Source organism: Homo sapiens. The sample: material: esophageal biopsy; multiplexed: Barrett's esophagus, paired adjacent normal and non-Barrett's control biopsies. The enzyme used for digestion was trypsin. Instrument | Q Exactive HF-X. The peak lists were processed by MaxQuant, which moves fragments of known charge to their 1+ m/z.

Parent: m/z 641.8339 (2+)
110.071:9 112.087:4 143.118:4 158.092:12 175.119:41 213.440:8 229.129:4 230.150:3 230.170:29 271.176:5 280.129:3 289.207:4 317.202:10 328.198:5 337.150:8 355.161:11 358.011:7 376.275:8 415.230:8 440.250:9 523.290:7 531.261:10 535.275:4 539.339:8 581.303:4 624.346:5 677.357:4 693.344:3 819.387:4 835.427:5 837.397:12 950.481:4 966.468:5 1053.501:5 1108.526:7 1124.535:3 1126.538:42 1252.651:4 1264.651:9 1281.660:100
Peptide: [TMT6plex]-SMSASSGLSAR [confident]
Molecular formula: C48[13C]4H92N15[15N]O19S; Precursor error: -1.4 ppm; Intensity explained: 33%; Cleavages seen: 8 of 10; Neutral mass: 1281.653 Da; Stretches of unproven order: S6-G7, S9-A10
Assigned peaks: 112.09 -> imm R-NH3; 158.09 -> y1-NH3; 175.12 -> y1; 229.13 -> y2-NH3; 230.17 -> tag ion; 289.21 -> a1; 317.20 -> b1; 535.28 -> b3; 677.36 -> y7; 693.34 -> b5; 819.39 -> b7-H2O; 835.43 -> y9; 837.40 -> b7; 950.48 -> b8; 966.47 -> y10